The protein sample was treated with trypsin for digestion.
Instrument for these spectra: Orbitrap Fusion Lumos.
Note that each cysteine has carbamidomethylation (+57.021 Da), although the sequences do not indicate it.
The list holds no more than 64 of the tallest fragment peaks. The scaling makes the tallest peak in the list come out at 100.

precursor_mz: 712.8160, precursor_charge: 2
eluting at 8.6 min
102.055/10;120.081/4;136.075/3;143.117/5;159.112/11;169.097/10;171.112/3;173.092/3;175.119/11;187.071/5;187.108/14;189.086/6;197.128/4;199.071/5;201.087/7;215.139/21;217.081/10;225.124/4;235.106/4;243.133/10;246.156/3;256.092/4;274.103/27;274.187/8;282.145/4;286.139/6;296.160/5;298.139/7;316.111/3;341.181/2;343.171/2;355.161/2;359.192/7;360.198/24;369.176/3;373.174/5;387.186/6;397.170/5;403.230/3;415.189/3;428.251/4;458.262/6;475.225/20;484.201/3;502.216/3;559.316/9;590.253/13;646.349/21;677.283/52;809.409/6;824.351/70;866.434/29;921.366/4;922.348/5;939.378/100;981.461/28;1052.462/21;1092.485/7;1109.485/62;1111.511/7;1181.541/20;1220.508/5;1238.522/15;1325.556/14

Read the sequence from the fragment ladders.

The precursor sits at m/z 712.8160 with charge 2+, so the neutral mass is 1423.617 Da.

y series (read from the C-terminus; start 19.018, water plus a proton):
y1 175.119: +156.101 = R
y2 246.156: +71.037 = A
y3 360.198: +114.042 = N
y4 475.225: +115.027 = D
y5 590.253: +115.028 = D
y6 677.283: +87.030 = S
y7 824.351: +147.068 = F
y8 939.378: +115.027 = D
y9 1052.462: +113.084 = L/I
y10 1109.485: +57.023 = G
y11 1238.522: +129.037 = E
y12 1325.556: +87.034 = S
Delta mass, final y ion to intact peptide (MH+): 99.07 = V

Series: b; read from: N-terminus; start: a proton (1.007):
b2 187.108: +186.101 = a gap that could be S + V
b 373.174: +186.066 = a gap that could be W, or A + D, or E + G

Matched peptide: VSEGLDFSDDNAR. Calculated mass: 1423.622 Da. The steps do not tell L from I, so the letters chosen there are not shown by the ladders.

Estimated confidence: high, 99%
Explained peaks: 102.055 -> E immonium | 120.081 -> F immonium | 143.117 -> int GL-CO | 159.112 -> a2 | 169.097 -> b2-H2O | 171.112 -> int GL | 175.119 -> y1 | 187.071 -> int EG | 187.108 -> b2 | 189.086 -> int SE-CO | 199.071 -> int SE-H2O | 217.081 -> int SE | 235.106 -> int FS | 246.156 -> y2 | 256.092 -> int SEG-H2O | 274.103 -> int SEG | 286.139 -> int GLD | 298.139 -> b3-H2O | 343.171 -> y3-NH3 | 355.161 -> b4-H2O | 360.198 -> y3 | 373.174 -> b4 | 387.186 -> int SEGL | 475.225 -> y4 | 590.253 -> y5 | 677.283 -> y6 | 824.351 -> y7 | 921.366 -> y8-H2O | 922.348 -> y8-NH3 | 939.378 -> y8 | 1052.462 -> y9 | 1109.485 -> y10 | 1220.508 -> y11-H2O | 1238.522 -> y11 | 1325.556 -> y12